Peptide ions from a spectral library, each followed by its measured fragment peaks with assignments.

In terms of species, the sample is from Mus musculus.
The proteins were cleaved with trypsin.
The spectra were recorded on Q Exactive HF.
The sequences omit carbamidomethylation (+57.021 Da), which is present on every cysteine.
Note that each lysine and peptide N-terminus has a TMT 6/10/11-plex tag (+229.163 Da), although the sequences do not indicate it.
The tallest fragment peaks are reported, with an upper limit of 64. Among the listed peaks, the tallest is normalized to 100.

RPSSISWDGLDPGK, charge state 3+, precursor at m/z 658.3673
230.170 = 100 = cleaved tag, 530.350 = 100 = y3, 159.092 = 58 = imm W, 376.276 = 44 = y1,
433.297 = 42 = y2, 120.081 = 28, 579.809 = 27 = b8 2+, 592.803 = 16,
344.249 = 16, 685.379 = 16, 175.119 = 15, 211.906 = 14,
265.679 = 13 = y3 2+, 393.233 = 13, 331.218 = 13, 430.286 = 12,
640.362 = 12 = b4-NH3, 421.186 = 11, 136.076 = 10, 620.360 = 10,
1158.611 = 10 = b8, 386.271 = 10 = b1, 188.160 = 9, 176.160 = 9,
563.339 = 9, 608.821 = 9 = b9 2+ iso1, 506.318 = 9, 594.353 = 9,
593.349 = 9, 369.245 = 9, 315.200 = 9, 1158.515 = 9,
329.198 = 9 = b4 2+, 371.742 = 8, 290.146 = 8, 132.081 = 8,
133.043 = 8, 742.477 = 8, 1215.630 = 8 = b9, 608.319 = 7 = b9 2+,
429.256 = 7 = b6 2+, 857.505 = 7 = b6, 645.377 = 6 = y4, 415.258 = 6,
840.477 = 6 = b6-NH3, 288.203 = 6, 508.298 = 6, 637.387 = 5,
425.262 = 5, 829.509 = 5 = a6, 187.087 = 5, 895.460 = 5,
753.445 = 5 = b5-NH3, 315.259 = 5, 398.182 = 5, 420.251 = 5 = b6-H2O 2+,
143.118 = 5, 560.360 = 5, 274.118 = 5 = internal SW, 175.156 = 5,
313.243 = 5, 185.092 = 5 = internal PS, 132.012 = 5, 285.087 = 4
Reliability: 99%